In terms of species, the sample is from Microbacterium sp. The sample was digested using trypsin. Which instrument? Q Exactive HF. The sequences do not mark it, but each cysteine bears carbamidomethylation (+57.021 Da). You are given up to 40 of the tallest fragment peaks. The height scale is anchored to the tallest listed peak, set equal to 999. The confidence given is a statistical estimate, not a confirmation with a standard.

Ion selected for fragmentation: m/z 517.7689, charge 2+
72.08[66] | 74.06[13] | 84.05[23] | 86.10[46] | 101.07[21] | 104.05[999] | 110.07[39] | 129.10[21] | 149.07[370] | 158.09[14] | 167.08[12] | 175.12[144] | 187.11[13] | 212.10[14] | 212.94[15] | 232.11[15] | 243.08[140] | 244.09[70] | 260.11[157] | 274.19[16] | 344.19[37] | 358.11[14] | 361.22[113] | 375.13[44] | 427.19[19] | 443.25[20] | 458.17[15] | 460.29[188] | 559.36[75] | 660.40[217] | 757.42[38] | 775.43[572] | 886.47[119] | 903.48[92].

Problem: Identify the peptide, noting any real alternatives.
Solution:
1. MQDTVVSVR	confident

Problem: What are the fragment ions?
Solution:
104.05 Imm-M
775.43 y7
660.40 y6
460.29 y4
260.11 b2
175.12 y1
243.08 b2-NH3
886.47 y8-NH3
361.22 y3
903.48 y8
559.36 y5
244.09 int(QD)
72.08 Imm-V
375.13 b3
757.42 y7-H2O
344.19 y3-NH3
84.05 Imm-Q-NH3
101.07 Imm-Q
274.19 y2
232.11 a2
458.17 b4-H2O
358.11 b3-NH3
158.09 y1-NH3
74.06 Imm-T
187.11 int(VS)

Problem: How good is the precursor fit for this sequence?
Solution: m/z (calc) = 517.7686; error = +0.6 ppm.

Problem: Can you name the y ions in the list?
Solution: y1, y2, y3, y4, y5, y6, y7 and y8.

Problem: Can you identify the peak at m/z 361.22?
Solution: m/z 361.22 is y3: the last 3 residues (SVR), charge 1+.